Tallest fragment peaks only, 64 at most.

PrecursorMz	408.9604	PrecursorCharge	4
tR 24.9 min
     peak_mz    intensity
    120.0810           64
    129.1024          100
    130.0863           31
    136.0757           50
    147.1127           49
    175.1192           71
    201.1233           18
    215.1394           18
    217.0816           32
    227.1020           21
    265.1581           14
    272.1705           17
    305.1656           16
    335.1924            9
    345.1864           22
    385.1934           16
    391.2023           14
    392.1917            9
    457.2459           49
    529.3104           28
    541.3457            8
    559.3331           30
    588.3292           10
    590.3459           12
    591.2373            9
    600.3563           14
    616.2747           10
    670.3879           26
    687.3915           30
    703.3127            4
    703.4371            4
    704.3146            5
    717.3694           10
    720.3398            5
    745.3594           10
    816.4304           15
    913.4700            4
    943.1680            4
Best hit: NNRFSTPEQAAKNR
Confidence: 90%
Elemental formula: C67H109N25O23; Calculated mass: 1631.8128 Da; Mass error: -0.2 ppm; Bonds covered: 6 of 13; Taxon: Mus musculus; Precursor neutral mass: 1631.812 Da
What each peak is:
120.0810  immonium F
175.1192  y1
305.1656  y8 3+
385.1934  b3
457.2459  y8 2+
559.3331  y5
687.3915  y6
703.3127  b6-NH3
720.3398  b6
816.4304  y7

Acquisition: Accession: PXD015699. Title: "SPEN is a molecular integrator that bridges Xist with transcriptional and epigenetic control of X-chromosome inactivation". Organism of origin: Mus musculus. Recorded for this sample: material: nuclear extract; extract: GFP-trap immunoprecipitate. The sample was digested using trypsin. The fragmentation method was HCD, and the measurements were made on Q Exactive HF-X.